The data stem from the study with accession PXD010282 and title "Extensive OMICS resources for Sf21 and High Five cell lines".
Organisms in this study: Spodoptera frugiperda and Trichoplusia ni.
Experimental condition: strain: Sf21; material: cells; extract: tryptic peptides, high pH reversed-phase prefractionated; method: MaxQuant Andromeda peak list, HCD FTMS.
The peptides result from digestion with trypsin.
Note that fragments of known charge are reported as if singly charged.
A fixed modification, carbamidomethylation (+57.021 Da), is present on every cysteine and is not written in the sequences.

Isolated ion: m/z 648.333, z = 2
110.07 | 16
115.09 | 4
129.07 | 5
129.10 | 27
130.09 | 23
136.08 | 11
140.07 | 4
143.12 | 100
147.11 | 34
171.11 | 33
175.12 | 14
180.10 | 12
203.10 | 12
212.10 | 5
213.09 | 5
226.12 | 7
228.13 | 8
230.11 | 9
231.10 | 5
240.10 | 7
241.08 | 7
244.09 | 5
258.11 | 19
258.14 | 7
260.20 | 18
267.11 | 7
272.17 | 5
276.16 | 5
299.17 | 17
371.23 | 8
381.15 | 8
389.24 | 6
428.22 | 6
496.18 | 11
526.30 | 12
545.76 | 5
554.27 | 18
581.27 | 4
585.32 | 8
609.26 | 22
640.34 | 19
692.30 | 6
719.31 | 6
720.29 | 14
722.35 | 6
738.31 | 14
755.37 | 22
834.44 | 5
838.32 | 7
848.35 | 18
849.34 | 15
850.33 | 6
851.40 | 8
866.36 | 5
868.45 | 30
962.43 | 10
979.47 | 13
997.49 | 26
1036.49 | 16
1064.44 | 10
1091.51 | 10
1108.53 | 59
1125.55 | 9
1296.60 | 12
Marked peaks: 110.07 -> immonium H, 129.10 -> y1-H2O, 130.09 -> y1-NH3, 143.12 -> a2, 147.11 -> y1, 171.11 -> b2, 228.13 -> VQ internal, 230.11 -> QE-CO internal, 240.10 -> QE-H2O internal, 258.11 -> QE internal, 260.20 -> y2, 267.11 -> HE internal, 299.17 -> b3, 371.23 -> y3-H2O, 381.15 -> NHE internal, 389.24 -> y3, 428.22 -> b4, 496.18 -> DNHE internal, 526.30 -> y4, 554.27 -> y9-H2O 2+, 640.34 -> y5, 755.37 -> y6, 868.45 -> y7, 997.49 -> y8, 1108.53 -> y9-NH3, 1125.55 -> y9
Possible sequences:
1. AVQELDNHEIK (very high)
PTMs: none
Elemental formula: C55H90N16O20
Bond coverage: 9 of 10
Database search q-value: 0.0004